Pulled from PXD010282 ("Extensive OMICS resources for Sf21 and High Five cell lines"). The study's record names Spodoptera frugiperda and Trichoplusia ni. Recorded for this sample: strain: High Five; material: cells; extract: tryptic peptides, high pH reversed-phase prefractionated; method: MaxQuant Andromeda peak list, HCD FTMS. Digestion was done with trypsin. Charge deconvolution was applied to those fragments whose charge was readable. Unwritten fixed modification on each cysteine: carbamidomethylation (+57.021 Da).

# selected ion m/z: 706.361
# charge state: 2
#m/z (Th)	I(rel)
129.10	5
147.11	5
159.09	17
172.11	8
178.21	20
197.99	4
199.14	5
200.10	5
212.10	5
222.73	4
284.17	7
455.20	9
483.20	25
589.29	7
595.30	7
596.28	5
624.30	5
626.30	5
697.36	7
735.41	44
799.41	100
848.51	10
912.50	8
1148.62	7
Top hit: QAGGWLPISAM[Oxidation]HK (prob. 99%)
Modified residues: oxidation on M11
Formula: C63H98N18O17S
Calculated mass: 1410.7078 Da
Backbone bonds with an ion: 6 of 12
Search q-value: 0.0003
From protein: NADH dehydrogenase [ubiquinone] flavoprotein 2, mitochondrial-like (LOC113497892, A0A7E5VZG6)
Observed mass: 1410.707 Da
Residues whose order the peaks leave open: Q1-A2, G3-W5, P7-I8, S9-M11
Fragment assignments: y1-H2O = 129.10, y1 = 147.11, W immonium = 159.09, a2 = 172.11, b2 = 200.10, y2 = 284.17, b5-NH3 = 483.20, y5 = 589.29, b6-H2O = 595.30, b6-NH3 = 596.28, b12-H2O++ = 624.30, precursor-H2O++ = 697.36, y7 = 799.41, y8-CH4SO = 848.51, y8 = 912.50, y11-CH4SO = 1148.62